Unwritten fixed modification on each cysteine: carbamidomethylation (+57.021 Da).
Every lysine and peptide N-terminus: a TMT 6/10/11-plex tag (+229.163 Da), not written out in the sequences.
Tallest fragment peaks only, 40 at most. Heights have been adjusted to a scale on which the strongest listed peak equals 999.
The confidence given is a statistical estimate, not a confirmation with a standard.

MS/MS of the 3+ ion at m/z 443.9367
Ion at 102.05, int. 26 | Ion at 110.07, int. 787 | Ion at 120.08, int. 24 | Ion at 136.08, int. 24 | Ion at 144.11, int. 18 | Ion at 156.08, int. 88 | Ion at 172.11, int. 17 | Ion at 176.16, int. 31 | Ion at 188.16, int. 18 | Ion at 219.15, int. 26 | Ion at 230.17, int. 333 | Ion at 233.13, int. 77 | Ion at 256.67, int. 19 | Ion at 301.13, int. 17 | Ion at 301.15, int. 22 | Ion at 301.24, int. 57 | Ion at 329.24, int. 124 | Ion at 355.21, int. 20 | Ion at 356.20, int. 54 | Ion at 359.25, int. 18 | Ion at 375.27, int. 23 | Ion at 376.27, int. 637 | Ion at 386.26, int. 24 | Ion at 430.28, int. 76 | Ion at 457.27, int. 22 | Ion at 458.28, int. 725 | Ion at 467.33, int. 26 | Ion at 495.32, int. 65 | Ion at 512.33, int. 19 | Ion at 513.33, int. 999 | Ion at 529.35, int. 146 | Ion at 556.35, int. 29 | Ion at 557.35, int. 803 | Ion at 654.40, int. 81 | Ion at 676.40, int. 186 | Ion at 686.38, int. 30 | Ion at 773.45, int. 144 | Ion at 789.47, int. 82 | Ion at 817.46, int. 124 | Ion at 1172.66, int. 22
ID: VEVPYHK 99%
Modifications: only the fixed ones
Bonds covered: 6 of 6
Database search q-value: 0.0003
Source protein: START domain-containing protein (NEMVEDRAFT_v1g240754, A7RUB3)
Location: 84-90
Taxon: Nematostella vectensis
Neutral mass: 1328.788 Da
Fragment assignments:
* 102.05 = immonium E
* 110.07 = immonium H
* 136.08 = immonium Y
* 230.17 = intact tag
* 301.13 = YH internal
* 301.24 = a1+
* 329.24 = b1+
* 359.25 = y1-NH3+
* 376.27 = y1+
* 430.28 = a2+
* 458.28 = b2+
* 495.32 = y2-H2O+
* 513.33 = y2+
* 529.35 = a3+
* 557.35 = b3+
* 654.40 = b4+
* 676.40 = y3+
* 773.45 = y4+
* 789.47 = a5+
* 817.46 = b5+

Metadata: Source species: Nematostella vectensis. Experimental condition: material: decellularized mesoglea (extracellular matrix). Enzyme: trypsin. Measured on Q Exactive.